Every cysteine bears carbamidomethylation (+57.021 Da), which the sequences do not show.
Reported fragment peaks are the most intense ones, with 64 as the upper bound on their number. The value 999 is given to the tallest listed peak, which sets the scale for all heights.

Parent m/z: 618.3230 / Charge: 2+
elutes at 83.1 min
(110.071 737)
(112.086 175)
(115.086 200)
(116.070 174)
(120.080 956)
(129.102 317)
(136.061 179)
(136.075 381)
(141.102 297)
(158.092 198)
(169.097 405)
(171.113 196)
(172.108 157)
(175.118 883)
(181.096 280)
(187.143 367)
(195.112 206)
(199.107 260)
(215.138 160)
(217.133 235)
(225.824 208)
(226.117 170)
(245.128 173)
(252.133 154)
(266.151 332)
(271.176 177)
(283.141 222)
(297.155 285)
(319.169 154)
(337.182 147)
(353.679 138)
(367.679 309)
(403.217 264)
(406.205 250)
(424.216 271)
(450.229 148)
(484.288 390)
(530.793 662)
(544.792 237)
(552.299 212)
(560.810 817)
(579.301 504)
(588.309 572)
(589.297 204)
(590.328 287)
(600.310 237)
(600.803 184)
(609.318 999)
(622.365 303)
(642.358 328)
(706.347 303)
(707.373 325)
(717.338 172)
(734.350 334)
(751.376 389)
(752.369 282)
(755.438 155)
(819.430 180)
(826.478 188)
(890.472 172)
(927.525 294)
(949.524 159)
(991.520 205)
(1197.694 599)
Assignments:
175.118,y1 +R
706.347,y6
353.679,y6^2
819.430,y7 +I
890.472,y8 +A
991.520,y9 +T
544.792,y10^2 +P
245.128,b2 +FP
734.350,b7
158.092,y1-NH3
484.288,y4-H2O
642.358,y6-CH4SO
755.438,y7-CH4SO
826.478,y8-CH4SO
927.525,y9-CH4SO
217.133,a2
609.318,p-H2O^2
112.086,immonium R-NH3
120.080,immonium F
Interpretation: FPTAIGM(+15.99)VVER, 0.99
Molecular formula: C55H90N14O16S
Theoretical neutral mass: 1234.6380 Da
Precursor mass error: -5.3 ppm
Matched intensity: 33%
Backbone bonds with an ion: 7 of 10
Source protein: Actin-like protein 6A (ACTL6A, O96019)
Residues: 37-47
Organism: Homo sapiens
Precursor neutral mass: 1234.631 Da
Peptide ends: one end was not made by the enzyme
Residues whose order the peaks leave open: G6-M7, V8-E10

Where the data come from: Organism(s): Homo sapiens. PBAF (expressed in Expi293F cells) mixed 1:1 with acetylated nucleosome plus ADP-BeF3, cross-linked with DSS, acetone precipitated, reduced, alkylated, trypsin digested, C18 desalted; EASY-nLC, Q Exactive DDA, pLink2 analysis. Conditions of this sample: strain: Expi293F; material: purified recombinant PBAF complex bound to acetylated nucleosome; treatment: DSS cross-linking with ADP-BeF3. The peptides result from digestion with trypsin. Instrument used: Q Exactive. Fragmentation used: HCD.